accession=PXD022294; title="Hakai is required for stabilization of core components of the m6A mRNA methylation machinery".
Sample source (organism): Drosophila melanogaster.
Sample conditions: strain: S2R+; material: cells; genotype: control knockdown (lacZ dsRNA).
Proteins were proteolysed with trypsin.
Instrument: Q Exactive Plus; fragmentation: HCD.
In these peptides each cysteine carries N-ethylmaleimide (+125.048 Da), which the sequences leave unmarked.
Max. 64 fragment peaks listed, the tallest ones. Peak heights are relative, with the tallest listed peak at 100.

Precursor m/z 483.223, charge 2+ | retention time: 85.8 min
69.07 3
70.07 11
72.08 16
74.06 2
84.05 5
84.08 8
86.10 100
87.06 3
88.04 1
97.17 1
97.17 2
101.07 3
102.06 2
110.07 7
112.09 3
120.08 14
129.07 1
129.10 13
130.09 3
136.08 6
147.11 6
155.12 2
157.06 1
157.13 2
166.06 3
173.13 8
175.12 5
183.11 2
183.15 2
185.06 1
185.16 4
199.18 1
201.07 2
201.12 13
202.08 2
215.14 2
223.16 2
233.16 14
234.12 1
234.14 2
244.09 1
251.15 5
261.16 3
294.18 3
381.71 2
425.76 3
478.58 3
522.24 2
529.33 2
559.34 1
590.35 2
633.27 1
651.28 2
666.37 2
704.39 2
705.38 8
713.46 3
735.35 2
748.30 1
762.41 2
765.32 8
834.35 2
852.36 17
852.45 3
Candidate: LSNECFK - near certain, 99%
Elemental formula: C42H64N10O14S; Backbone bonds with an ion: 6 of 6; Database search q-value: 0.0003; Precursor neutral mass: 964.431 Da
Marked peaks: 147.11 (y1), 294.18 (y2), 522.24 (y3), 651.28 (y4), 765.32 (y5), 852.36 (y6), 201.12 (b2), 129.10 (y1-18), 130.09 (y1-17), 633.27 (y4-18), 748.30 (y5-17), 834.35 (y6-18), 183.11 (b2-18), 173.13 (a2), 202.08 (int. SN), 244.09 (int. NE), 84.05 (imm E-18), 84.08 (imm K-17), 86.10 (imm L/I), 87.06 (imm N), 102.06 (imm E), 120.08 (imm F)